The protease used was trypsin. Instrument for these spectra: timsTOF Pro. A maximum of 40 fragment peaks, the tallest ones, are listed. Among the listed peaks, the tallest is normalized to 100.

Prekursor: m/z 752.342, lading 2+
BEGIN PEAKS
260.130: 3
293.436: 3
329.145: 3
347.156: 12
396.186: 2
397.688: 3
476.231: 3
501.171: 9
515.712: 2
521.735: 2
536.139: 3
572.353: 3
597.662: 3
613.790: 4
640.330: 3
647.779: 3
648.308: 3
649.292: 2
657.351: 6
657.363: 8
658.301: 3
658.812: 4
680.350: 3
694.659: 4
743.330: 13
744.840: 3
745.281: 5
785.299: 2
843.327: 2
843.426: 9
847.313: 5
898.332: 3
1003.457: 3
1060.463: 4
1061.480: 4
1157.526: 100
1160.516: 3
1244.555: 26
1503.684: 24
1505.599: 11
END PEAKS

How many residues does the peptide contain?
15 residues.

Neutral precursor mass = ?
Take the m/z, subtract 1.00728, multiply what remains by 2, and you get 1502.669 Da.

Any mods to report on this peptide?
Yes. Mods: carbamidomethylation on C7.

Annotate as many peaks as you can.
b4-H2O 329.145; b4 347.156; y10-H2O^2 521.735; y6-NH3 640.330; y13-H2O^2 649.292; y6 657.351; y13^2 658.301; precursor-H2O^2 743.330; y8 843.426; b9 847.313; y9 1003.457; y10 1060.463; y11 1157.526; y12 1244.555; precursor 1503.684

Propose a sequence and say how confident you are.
{"TSASPGC[+57.0215]GEPNGELK": 0.99}

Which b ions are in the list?
b4 and b9.